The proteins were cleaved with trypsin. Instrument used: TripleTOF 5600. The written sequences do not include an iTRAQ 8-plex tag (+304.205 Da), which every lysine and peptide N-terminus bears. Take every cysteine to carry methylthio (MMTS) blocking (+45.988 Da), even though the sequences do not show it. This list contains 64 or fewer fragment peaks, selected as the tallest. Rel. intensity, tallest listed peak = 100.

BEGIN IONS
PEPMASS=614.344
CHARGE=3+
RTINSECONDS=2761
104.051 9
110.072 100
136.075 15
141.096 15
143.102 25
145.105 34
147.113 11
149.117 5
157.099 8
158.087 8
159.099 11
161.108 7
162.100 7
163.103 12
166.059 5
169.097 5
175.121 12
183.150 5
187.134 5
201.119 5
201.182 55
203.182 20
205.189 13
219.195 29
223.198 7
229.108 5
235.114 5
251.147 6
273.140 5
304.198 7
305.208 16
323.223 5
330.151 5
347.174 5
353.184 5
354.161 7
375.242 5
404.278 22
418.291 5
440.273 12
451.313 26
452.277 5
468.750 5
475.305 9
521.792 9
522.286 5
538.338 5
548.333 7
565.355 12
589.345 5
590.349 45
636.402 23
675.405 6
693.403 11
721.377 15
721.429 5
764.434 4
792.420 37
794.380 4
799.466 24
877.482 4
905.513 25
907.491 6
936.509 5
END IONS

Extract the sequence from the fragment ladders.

Charge 3+ and m/z 614.344 put the neutral mass of the precursor at 1840.010 Da.

Stepping through the y ions from the C-terminus, beginning from water plus a proton (19.018):
y1 451.313: +432.295 = K(+304.21)
y2 565.355: +114.042 = N
y3 636.402: +71.047 = A
y4 799.466: +163.064 = Y
y5 936.509: +137.043 = H
Last y ion to MH+: 904.51 = a stretch that the mass alone does not identify

b ions in order from the N-terminus, measured from a proton (1.007):
b1 404.278: +403.271 = V with the terminal +304.21
b 590.349: +186.071 = a gap (could be W, or A + D, or E + G, in either order)
b 721.377: +131.028 = M
b 792.420: +71.043 = A
b 905.513: +113.093 = L/I

These steps get as far as V{186.071}MALHYANK, leaving the gaps open. Mass does not tell L from I, so L stands for either.

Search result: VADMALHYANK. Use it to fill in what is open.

The gap of 186.071 is AD, calculated 186.064.
Whole peptide: calculated 1840.013 Da, measured 1840.010.

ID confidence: confident
Fragment matches: 451.313 is y1, 565.355 is y2, 636.402 is y3, 799.466 is y4, 936.509 is y5, 404.278 is b1, 590.349 is b3, 721.377 is b4, 792.420 is b5, 905.513 is b6, 521.792 is b7^2, 548.333 is y2-NH3, 251.147 is LH internal, 104.051 is immonium M, 110.072 is immonium H, 136.075 is immonium Y